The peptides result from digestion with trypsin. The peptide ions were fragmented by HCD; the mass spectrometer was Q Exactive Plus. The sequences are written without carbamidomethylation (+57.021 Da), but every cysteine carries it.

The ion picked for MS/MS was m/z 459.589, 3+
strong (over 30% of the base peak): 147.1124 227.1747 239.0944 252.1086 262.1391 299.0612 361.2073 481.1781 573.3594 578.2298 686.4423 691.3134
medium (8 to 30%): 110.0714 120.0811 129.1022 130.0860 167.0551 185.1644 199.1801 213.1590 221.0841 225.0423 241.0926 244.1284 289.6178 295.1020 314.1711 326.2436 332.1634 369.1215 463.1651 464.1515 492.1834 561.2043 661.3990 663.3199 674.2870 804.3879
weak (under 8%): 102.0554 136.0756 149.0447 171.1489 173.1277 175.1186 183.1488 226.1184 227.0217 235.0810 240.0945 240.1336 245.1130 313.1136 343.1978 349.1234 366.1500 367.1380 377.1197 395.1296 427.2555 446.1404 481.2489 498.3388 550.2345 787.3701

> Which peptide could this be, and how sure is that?
NHNDPILLVVDK (prob. 0.99)

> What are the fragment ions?
110.0714  imm. H
129.1022  y1-H2O
130.0860  y1-NH3
147.1124  y1
185.1644  internal LV-CO
199.1801  internal IL-CO
213.1590  internal LV
227.1747  internal IL
235.0810  b2-NH3
241.0926  b4++
244.1284  y2-H2O
245.1130  y2-NH3
252.1086  b2
262.1391  y2
289.6178  b5++
314.1711  internal VVD
326.2436  internal LLV
343.1978  y3-H2O
349.1234  b3-NH3
361.2073  y3
366.1500  b3
367.1380  internal HND
427.2555  internal LVVD
463.1651  b4-H2O
464.1515  b4-NH3
481.1781  b4
550.2345  a5
561.2043  b5-NH3
573.3594  y5
578.2298  b5
663.3199  a6
674.2870  b6-NH3
686.4423  y6
691.3134  b6
787.3701  b7-NH3

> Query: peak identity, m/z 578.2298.
m/z 578.2298 is identified as b5, representing the first 5 residues (NHNDP), charge 1+.